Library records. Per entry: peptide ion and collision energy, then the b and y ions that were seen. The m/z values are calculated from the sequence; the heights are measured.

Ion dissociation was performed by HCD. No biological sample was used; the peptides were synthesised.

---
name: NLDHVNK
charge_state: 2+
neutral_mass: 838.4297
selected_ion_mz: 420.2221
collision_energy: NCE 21
data:
- [147.113, 0.14, "y1"]
- [228.134, 0.40, "b2"]
- [261.156, 0.10, "y2"]
- [363.201, 0.21, "y6++"]
- [497.283, 0.20, "y4"]
- [579.289, 0.15, "b5"]
- [612.310, 1.00, "y5"]
- [693.331, 0.18, "b6"]

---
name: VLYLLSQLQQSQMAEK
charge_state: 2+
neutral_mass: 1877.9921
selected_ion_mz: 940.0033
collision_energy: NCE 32
data:
- [147.113, 0.20, "y1"]
- [213.160, 0.77, "b2"]
- [276.155, 0.08, "y2"]
- [347.193, 0.27, "y3"]
- [376.223, 1.00, "b3"]
- [478.233, 0.26, "y4"]
- [489.307, 0.35, "b4"]
- [602.391, 0.10, "b5"]
- [606.292, 0.12, "y5"]
- [693.324, 0.37, "y6"]
- [821.382, 0.20, "y7"]
- [949.441, 0.23, "y8"]
- [1062.525, 0.24, "y9"]
- [1190.583, 0.11, "y10"]
- [1277.615, 0.41, "y11"]
- [1390.699, 0.18, "y12"]

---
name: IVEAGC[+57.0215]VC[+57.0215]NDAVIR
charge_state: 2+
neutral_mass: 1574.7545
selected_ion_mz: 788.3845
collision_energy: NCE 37
data:
- [175.119, 0.57, "y1"]
- [213.160, 0.83, "b2"]
- [288.203, 0.27, "y2"]
- [342.202, 0.29, "b3"]
- [387.271, 0.14, "y3"]
- [413.239, 0.04, "b4"]
- [424.208, 0.02, "y7++"]
- [458.309, 0.94, "y4"]
- [470.261, 0.01, "b5"]
- [553.758, 0.02, "y9++"]
- [573.336, 0.21, "y5"]
- [630.292, 0.01, "b6"]
- [687.378, 0.30, "y6"]
- [847.409, 1.00, "y7"]
- [946.477, 0.57, "y8"]
- [1106.508, 0.29, "y9"]
- [1163.530, 0.74, "y10"]
- [1234.567, 0.53, "y11"]
- [1363.609, 0.46, "y12"]
- [1462.678, 0.04, "y13"]

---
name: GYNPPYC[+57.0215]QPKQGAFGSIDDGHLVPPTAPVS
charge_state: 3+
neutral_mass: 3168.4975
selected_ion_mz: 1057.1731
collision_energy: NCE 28
data:
- [205.118, 0.06, "y2"]
- [221.092, 0.13, "b2"]
- [302.171, 0.90, "y3"]
- [335.135, 0.14, "b3"]
- [373.208, 0.15, "y4"]
- [432.188, 0.04, "b4"]
- [571.309, 0.06, "y6"]
- [668.361, 1.00, "y7"]
- [692.304, 0.02, "b6"]
- [833.378, 0.02, "b15++"]
- [852.334, 0.03, "b7"]
- [876.894, 0.01, "b16++"]
- [980.393, 0.06, "b8"]
- [1095.563, 0.01, "y22++"]
- [1145.503, 0.11, "b21++"]
- [1202.045, 0.15, "b22++"]
- [1251.579, 0.35, "b23++"]
- [1300.105, 0.01, "b24++"]
- [1304.648, 0.01, "y13"]
- [1369.666, 0.03, "y26++"]
- [1390.621, 0.02, "b12"]
- [1399.156, 0.02, "b26++"]
- [1417.732, 0.01, "y14"]
- [1418.192, 0.03, "y27++"]
- [1434.674, 0.08, "b27++"]

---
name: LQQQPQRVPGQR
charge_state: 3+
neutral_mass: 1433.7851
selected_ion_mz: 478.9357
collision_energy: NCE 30
data:
- [175.119, 0.02, "y1"]
- [229.130, 0.01, "y4++"]
- [242.150, 0.12, "b2"]
- [356.714, 0.01, "y6++"]
- [360.199, 0.01, "y3"]
- [370.208, 0.02, "b3"]
- [420.744, 0.01, "y7++"]
- [457.252, 0.11, "y4"]
- [469.270, 0.29, "y8++"]
- [498.267, 0.01, "b4"]
- [533.299, 0.16, "y9++"]
- [556.320, 0.01, "y5"]
- [597.329, 1.00, "y10++"]
- [661.358, 0.30, "y11++"]
- [937.533, 0.01, "y8"]

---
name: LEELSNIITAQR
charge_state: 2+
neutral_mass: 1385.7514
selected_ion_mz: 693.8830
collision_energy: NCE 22
data:
- [175.119, 0.09, "y1"]
- [243.134, 0.57, "b2"]
- [303.178, 0.13, "y2"]
- [372.177, 0.53, "b3"]
- [374.215, 0.25, "y3"]
- [451.756, 0.01, "y8++"]
- [475.262, 0.76, "y4"]
- [485.261, 0.27, "b4"]
- [508.298, 0.02, "y9++"]
- [572.293, 0.12, "b5"]
- [572.820, 0.23, "y10++"]
- [588.346, 1.00, "y5"]
- [637.341, 0.07, "y11++"]
- [686.336, 0.13, "b6"]
- [701.430, 0.27, "y6"]
- [799.420, 0.33, "b7"]
- [815.473, 0.39, "y7"]
- [902.505, 0.85, "y8"]
- [912.504, 0.17, "b8"]
- [1013.551, 0.05, "b9"]
- [1015.589, 0.31, "y9"]
- [1084.589, 0.03, "b10"]
- [1144.632, 0.41, "y10"]
- [1212.647, 0.03, "b11"]
- [1273.675, 0.02, "y11"]

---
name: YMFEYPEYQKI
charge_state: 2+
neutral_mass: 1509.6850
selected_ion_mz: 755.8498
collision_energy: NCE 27
data:
- [260.197, 0.18, "y2"]
- [295.111, 0.50, "b2"]
- [442.180, 0.15, "b3"]
- [551.319, 0.07, "y4"]
- [571.222, 0.18, "b4"]
- [608.798, 0.05, "y9++"]
- [734.285, 0.11, "b5"]
- [777.414, 0.94, "y6"]
- [940.477, 0.52, "y7"]
- [1069.520, 0.30, "y8"]
- [1216.589, 1.00, "y9"]
- [1251.503, 0.07, "b9"]
- [1347.629, 0.07, "y10"]

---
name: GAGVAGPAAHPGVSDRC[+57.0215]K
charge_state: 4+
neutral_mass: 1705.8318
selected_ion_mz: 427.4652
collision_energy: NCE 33
data:
- [129.066, 0.34, "b2"]
- [147.113, 0.02, "y1"]
- [186.087, 0.26, "b3"]
- [232.126, 0.02, "y3++"]
- [285.156, 0.07, "b4"]
- [306.820, 0.01, "y8+++"]
- [307.143, 0.02, "y2"]
- [333.155, 0.03, "y5++"]
- [352.507, 0.01, "y9+++"]
- [356.193, 0.02, "b5"]
- [376.186, 0.01, "y10+++"]
- [382.690, 0.02, "y6++"]
- [395.204, 0.03, "b10++"]
- [399.865, 0.01, "y11+++"]
- [411.200, 0.05, "y7++"]
- [432.216, 0.42, "y12+++"]
- [451.223, 0.15, "y13+++"]
- [459.727, 0.56, "y8++"]
- [463.245, 0.16, "y3"]
- [528.256, 0.18, "y9++"]
- [563.775, 0.14, "y10++"]
- [578.271, 0.04, "y4"]
- [599.293, 0.41, "y11++"]
- [647.820, 0.24, "y12++"]
- [665.304, 0.22, "y5"]
- [676.330, 0.18, "y13++"]
- [711.849, 0.14, "y14++"]
- [764.372, 0.08, "y6"]
- [821.393, 0.21, "y7"]
- [918.446, 1.00, "y8"]
- [1055.505, 0.06, "y9"]
- [1126.542, 0.02, "y10"]
- [1197.579, 0.01, "y11"]

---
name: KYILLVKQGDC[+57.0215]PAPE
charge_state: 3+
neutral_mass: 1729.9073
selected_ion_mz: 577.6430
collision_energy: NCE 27
data:
- [148.060, 0.05, "y1"]
- [245.113, 1.00, "y2"]
- [292.166, 0.02, "b2"]
- [316.150, 0.01, "y3"]
- [405.250, 0.05, "b3"]
- [413.203, 0.01, "y4"]
- [518.334, 0.07, "b4"]
- [579.848, 0.03, "b10++"]
- [631.418, 0.09, "b5"]
- [659.863, 0.10, "b11++"]
- [708.389, 0.02, "b12++"]
- [730.486, 0.11, "b6"]
- [743.908, 0.22, "b13++"]
- [801.913, 0.01, "y14++"]
- [858.581, 0.01, "b7"]
- [1158.688, 0.01, "b10"]

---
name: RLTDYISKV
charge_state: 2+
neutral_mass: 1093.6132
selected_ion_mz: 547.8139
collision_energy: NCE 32
data:
- [118.086, 0.05, "y1"]
- [246.181, 0.31, "y2"]
- [333.213, 0.27, "y3"]
- [371.240, 0.02, "b3"]
- [381.711, 0.01, "b6++"]
- [425.227, 0.05, "b7++"]
- [486.267, 0.62, "b4"]
- [489.274, 0.03, "b8++"]
- [609.361, 0.06, "y5"]
- [649.330, 0.83, "b5"]
- [762.414, 1.00, "b6"]
- [849.446, 0.86, "b7"]
- [977.541, 0.09, "b8"]

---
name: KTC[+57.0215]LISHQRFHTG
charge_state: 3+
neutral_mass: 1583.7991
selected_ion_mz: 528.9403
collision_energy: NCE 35
data:
- [177.087, 0.43, "y2"]
- [230.150, 0.09, "b2"]
- [314.146, 0.11, "y3"]
- [420.723, 0.03, "b7++"]
- [441.720, 0.15, "y7++"]
- [485.236, 0.19, "y8++"]
- [503.265, 0.05, "b4"]
- [541.778, 0.21, "y9++"]
- [562.803, 0.07, "b9++"]
- [598.320, 0.23, "y10++"]
- [616.349, 0.05, "b5"]
- [617.315, 0.17, "y5"]
- [636.338, 0.11, "b10++"]
- [678.336, 0.58, "y11++"]
- [703.381, 0.06, "b6"]
- [704.867, 0.30, "b11++"]
- [728.859, 1.00, "y12++"]
- [745.374, 0.30, "y6"]
- [840.440, 0.05, "b7"]
- [882.433, 0.16, "y7"]
- [969.465, 0.32, "y8"]
- [1082.549, 0.13, "y9"]
- [1195.633, 0.05, "y10"]

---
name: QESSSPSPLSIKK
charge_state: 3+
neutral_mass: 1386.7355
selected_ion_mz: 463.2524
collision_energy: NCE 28
data:
- [147.113, 0.16, "y1"]
- [258.108, 0.08, "b2"]
- [275.208, 0.09, "y2"]
- [343.234, 0.78, "y6++"]
- [345.140, 0.02, "b3"]
- [386.750, 0.05, "y7++"]
- [388.292, 0.06, "y3"]
- [435.276, 0.71, "y8++"]
- [475.324, 0.31, "y4"]
- [478.792, 0.38, "y9++"]
- [519.205, 0.31, "b5"]
- [522.308, 0.13, "y10++"]
- [565.824, 0.40, "y11++"]
- [588.408, 0.17, "y5"]
- [630.346, 0.06, "y12++"]
- [685.461, 1.00, "y6"]
- [703.289, 0.08, "b7"]
- [772.493, 0.16, "y7"]
- [869.545, 0.15, "y8"]

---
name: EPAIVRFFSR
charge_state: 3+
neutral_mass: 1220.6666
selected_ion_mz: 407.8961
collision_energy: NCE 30
data:
- [175.119, 0.12, "y1"]
- [262.151, 0.02, "y2"]
- [356.698, 0.16, "y5++"]
- [406.232, 0.86, "y6++"]
- [409.219, 0.05, "y3"]
- [462.774, 0.35, "y7++"]
- [498.293, 1.00, "y8++"]
- [546.819, 0.03, "y9++"]
- [556.288, 0.09, "y4"]

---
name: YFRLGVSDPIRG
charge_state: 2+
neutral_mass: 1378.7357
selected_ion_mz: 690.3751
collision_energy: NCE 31
data:
- [311.139, 0.02, "b2"]
- [442.277, 1.00, "y4"]
- [467.240, 0.04, "b3"]
- [535.309, 0.02, "y10++"]
- [644.336, 0.03, "y6"]
- [652.859, 0.04, "b11++"]
- [800.426, 0.07, "y8"]
- [913.510, 0.05, "y9"]
- [938.473, 0.88, "b8"]
- [1035.526, 0.02, "b9"]